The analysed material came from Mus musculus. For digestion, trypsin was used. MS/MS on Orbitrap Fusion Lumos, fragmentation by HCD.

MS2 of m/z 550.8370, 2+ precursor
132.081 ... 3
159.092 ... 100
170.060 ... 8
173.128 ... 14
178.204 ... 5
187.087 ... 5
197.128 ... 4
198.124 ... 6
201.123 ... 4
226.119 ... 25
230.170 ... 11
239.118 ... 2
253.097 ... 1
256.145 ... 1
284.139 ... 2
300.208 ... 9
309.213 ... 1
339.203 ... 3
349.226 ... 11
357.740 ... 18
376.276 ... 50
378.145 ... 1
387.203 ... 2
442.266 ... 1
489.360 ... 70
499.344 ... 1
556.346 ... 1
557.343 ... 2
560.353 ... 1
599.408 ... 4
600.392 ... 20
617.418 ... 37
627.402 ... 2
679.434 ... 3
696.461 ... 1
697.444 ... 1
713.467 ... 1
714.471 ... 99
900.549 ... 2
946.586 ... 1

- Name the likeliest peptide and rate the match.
  SLWPQIK[TMT6plex]
How sure: 0.98

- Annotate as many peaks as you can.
  * 159.09 = immonium W
* 173.13 = a2
* 198.12 = int(PQ-CO)
* 201.12 = b2
* 226.12 = int(PQ)
* 230.17 = intact tag
* 256.15 = int(WP-CO)
* 284.14 = int(WP)
* 339.20 = int(PQI)
* 349.23 = y4-NH3^2
* 357.74 = y4^2
* 376.28 = y1
* 387.20 = b3
* 442.27 = y5-NH3^2
* 489.36 = y2
* 599.41 = y3-H2O
* 600.39 = y3-NH3
* 617.42 = y3
* 696.46 = y4-H2O
* 697.44 = y4-NH3
* 714.47 = y4
* 900.55 = y5

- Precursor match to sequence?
  Theoretical m/z = 550.8369, thus error = +0.2 ppm.

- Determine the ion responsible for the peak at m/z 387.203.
  Peak at m/z 387.203, assigned b3: the first 3 residues (SLW), charge 1+.

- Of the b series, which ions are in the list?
  b2 and b3.